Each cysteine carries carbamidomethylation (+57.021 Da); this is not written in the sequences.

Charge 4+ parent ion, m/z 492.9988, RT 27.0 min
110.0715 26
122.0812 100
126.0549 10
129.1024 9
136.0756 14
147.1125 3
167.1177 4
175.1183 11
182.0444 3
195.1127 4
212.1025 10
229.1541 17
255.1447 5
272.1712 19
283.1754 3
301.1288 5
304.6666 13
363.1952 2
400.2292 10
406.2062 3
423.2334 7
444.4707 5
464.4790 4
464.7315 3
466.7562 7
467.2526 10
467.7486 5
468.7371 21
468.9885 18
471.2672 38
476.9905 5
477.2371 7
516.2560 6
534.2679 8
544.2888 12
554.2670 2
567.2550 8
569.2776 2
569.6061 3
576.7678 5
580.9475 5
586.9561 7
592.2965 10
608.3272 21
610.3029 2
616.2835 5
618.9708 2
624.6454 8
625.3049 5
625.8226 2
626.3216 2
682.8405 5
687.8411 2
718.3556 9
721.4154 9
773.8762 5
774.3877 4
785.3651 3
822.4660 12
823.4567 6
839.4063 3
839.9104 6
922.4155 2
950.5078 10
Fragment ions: 175.1183 [y1+], 272.1712 [y2+], 400.2292 [y3+], 471.2672 [y4+], 608.3272 [y5+], 304.6666 [y5++], 721.4154 [y6+], 822.4660 [y7+], 950.5078 [y8+], 544.2888 [y9++], 363.1952 [y9+++], 625.8226 [y10++], 682.8405 [y11++], 718.3556 [y12++], 839.4063 [y14++], 592.2965 [y15+++], 444.4707 [y15++++], 624.6454 [y16+++], 468.7371 [y16++++], 195.1127 [b2+], 406.2062 [b4+], 534.2679 [b5+], 255.1447 [y2-NH3+], 466.7562 [y8-H2O++], 467.2526 [y8-NH3++], 773.8762 [y13-NH3++], 516.2560 [b5-H2O+], 616.2835 [b11-NH3++], 167.1177 [a2+], 212.1025 [PN internal], 301.1288 [YH internal], 423.2334 [TLHA internal], 110.0715 [imm. H], 136.0756 [imm. Y], 468.9885 [y16++++ iso1], 626.3216 [y10++ iso1]
Peptide: PPPNQANYHQTLHAQPR (prob. 99%)
PTMs: none
Elemental formula: C86H129N29O25
Intensity explained: 60%
Protein: Mitogen-activated protein kinase kinase kinase 14 (MAP3K14, Q99558)
Observed mass: 1967.966 Da

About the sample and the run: Species sampled: Homo sapiens. Ions fragmented via HCD.